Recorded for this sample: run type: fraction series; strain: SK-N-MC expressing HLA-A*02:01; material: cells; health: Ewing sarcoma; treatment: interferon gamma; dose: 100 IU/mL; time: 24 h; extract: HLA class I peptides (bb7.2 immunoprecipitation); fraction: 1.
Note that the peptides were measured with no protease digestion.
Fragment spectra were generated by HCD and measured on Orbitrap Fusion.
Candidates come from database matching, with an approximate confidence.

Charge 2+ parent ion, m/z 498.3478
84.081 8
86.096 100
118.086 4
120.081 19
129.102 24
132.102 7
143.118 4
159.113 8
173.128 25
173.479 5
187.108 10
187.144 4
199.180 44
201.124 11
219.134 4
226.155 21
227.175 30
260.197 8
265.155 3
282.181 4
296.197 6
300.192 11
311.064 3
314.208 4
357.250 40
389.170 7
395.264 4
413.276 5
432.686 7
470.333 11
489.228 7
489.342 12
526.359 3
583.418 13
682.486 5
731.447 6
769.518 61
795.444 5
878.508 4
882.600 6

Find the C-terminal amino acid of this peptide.
Leucine or isoleucine [L/I].

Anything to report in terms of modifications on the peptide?
None to report.

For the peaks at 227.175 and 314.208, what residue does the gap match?
Taking the difference yields 87.033, in agreement with serine (S), residue mass 87.032.

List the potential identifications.
LLSVLLPKL, high

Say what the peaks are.
* 86.096 = imm. L/I
* 769.518 = y7
* 199.180 = a2
* 357.250 = y3
* 227.175 = b2
* 173.128 = LS-CO internal
* 226.155 = PK internal
* 583.418 = y5
* 489.342 = precursor-H2O^2
* 470.333 = y4
* 201.124 = LS internal
* 300.192 = LSV internal
* 187.108 = SV internal
* 84.081 = imm. K-NH3
* 159.113 = SV-CO internal
* 260.197 = y2
* 132.102 = y1
* 882.600 = y8
* 296.197 = b3-H2O
* 682.486 = y6
* 413.276 = b4
* 395.264 = b4-H2O
* 314.208 = b3
* 282.181 = LSV-H2O internal
* 526.359 = b5

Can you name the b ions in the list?
b2, b3, b4 and b5.

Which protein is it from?
ORM1-like protein 2 (ORMDL2, Q53FV1), residues 131 to 139.

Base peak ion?
m/z 86.096 is identified as imm. L/I, representing the immonium ion of leucine or isoleucine.